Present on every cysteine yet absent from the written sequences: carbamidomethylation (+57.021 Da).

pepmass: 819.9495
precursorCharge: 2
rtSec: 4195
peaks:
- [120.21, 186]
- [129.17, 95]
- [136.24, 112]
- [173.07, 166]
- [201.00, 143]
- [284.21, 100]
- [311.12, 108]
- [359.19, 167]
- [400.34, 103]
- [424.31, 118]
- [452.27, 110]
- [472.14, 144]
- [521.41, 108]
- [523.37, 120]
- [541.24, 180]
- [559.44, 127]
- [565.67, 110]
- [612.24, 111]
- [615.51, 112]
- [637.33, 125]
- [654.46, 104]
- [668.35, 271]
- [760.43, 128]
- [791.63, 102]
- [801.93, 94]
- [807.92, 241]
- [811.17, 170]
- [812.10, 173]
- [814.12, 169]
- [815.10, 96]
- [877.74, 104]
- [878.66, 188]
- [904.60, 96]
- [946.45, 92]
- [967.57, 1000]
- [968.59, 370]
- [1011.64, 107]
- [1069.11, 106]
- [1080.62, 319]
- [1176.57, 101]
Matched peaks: y9 at 967.57; y9 M+1 at 968.59; y10 at 1080.62; y6 at 668.35; b6-H2O at 541.24; parent-H2O^2 at 811.17; a2 at 173.07; y4 at 472.14; b2 at 201.00; b6 at 559.44; b7-H2O at 654.46; b3-H2O at 284.21
First choice: TVTASVLPAMPVPAER [90%]
Molecular formula: C72H123N19O22S; Theoretical neutral mass: 1637.8811 Da; Precursor mass error: +2.1 ppm; Explained intensity: 47%; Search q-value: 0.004; Observed mass: 1637.884 Da; Stretches of unproven order: T1-V2, T3-V6, P8-M10, P11-V12, P13-R16

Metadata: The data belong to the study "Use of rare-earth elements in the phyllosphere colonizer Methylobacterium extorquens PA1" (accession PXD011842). Material from Methylorubrum extorquens PA1 was analysed. The sample: strain: PA1; material: bacterial cells; setting: in planta (Arabidopsis thaliana phyllosphere). Cleaved with trypsin. Fragmentation: HCD; instrument: Orbitrap Fusion. Fragment masses are of low resolution, good to about 0.5 m/z.